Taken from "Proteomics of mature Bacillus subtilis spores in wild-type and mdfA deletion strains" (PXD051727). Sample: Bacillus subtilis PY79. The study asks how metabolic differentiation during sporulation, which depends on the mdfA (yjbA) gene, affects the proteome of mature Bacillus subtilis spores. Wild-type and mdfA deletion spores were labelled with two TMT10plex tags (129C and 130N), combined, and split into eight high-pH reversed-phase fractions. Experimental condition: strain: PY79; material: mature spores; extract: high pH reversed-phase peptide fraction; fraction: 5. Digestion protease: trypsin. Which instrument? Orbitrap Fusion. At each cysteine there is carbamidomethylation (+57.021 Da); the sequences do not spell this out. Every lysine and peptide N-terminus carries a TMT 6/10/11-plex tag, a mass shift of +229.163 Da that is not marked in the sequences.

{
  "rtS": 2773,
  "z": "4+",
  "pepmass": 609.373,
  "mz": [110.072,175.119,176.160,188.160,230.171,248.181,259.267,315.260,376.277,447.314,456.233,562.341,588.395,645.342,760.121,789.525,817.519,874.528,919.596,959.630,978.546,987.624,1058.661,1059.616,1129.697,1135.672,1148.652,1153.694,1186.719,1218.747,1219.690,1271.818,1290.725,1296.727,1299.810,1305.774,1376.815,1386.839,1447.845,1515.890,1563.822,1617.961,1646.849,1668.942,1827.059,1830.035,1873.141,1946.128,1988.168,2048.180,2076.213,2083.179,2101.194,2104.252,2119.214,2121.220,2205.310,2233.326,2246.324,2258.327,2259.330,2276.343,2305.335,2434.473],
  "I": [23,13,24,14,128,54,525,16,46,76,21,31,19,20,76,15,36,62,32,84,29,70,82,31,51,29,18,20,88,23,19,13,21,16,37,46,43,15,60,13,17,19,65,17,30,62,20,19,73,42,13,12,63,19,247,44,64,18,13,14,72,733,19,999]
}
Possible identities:
* TKEGIAAGLSEKDAK, very high
Modified residues: only the fixed ones | Share of listed intensity explained: 46% | Bond coverage: 13 of 14 | Organism: Bacillus subtilis | Observed mass: 2433.463 Da | Residues whose order the peaks leave open: K2-E3
Peaks accounted for: {"tag ion": 230.171, "y1+": 376.277, "y2+": 447.314, "y3+": 562.341, "a3+": 789.525, "b3+": 817.519, "b4+": 874.528, "y4+": 919.596, "a5+": 959.630, "b5+": 987.624, "b6+": 1058.661, "b7+": 1129.697, "y6+": 1135.672, "b8+": 1186.719, "b9+": 1299.810, "y8+": 1305.774, "y9+": 1376.815, "b10+": 1386.839, "y10+": 1447.845, "b11+": 1515.890, "y12+": 1617.961, "b12+": 1873.141, "b13+": 1988.168, "y14+": 2104.252, "p+": 2434.473}